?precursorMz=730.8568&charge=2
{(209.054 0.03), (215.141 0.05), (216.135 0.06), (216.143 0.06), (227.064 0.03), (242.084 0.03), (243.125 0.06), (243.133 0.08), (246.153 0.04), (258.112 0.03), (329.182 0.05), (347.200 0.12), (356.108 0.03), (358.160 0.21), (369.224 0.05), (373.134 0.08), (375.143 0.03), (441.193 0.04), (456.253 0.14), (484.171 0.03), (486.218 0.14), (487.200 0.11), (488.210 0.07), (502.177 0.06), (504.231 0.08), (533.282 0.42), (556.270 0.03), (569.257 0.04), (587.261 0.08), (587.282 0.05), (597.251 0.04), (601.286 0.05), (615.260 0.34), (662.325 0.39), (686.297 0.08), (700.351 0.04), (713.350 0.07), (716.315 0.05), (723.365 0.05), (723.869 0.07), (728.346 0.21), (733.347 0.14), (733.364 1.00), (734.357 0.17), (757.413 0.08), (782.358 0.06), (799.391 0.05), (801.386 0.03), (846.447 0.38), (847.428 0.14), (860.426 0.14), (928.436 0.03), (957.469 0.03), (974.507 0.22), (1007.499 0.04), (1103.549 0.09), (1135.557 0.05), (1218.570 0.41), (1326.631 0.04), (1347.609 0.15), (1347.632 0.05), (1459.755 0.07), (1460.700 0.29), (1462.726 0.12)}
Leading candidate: IEDEQIAEWTAR
Chance of being right: 99%
Modifications: none
Calculated monoisotopic mass: 1459.6943 Da
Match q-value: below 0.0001
Organism: Caulobacter vibrioides
Observed mass: 1459.699 Da
Order taken from the database: A11-R12
What each peak is:
a2 215.14
b2 243.13
y2 246.15
y3 347.20
b3 358.16
int DEQ 373.13
int DEQI 486.22
b4 487.20
int AEWT 488.21
int EDEQ 502.18
y4 533.28
b5-H2O 597.25
y10-NH3(2+) 601.29
b5 615.26
y5 662.33
a6 700.35
b6 728.35
y6 733.36
b7-NH3 782.36
b7 799.39
y7 846.45
b8 928.44
y8-NH3 957.47
y8 974.51
y9 1103.55
y10 1218.57
y11 1347.61
prec 1460.70

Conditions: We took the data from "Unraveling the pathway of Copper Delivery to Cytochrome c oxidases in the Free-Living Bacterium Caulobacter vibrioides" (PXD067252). Species of origin: Caulobacter vibrioides NA1000. The sample: strain: NA1000; material: whole cells. Proteolytic enzyme: trypsin. The mass spectrometer used for acquisition was timsTOF Pro.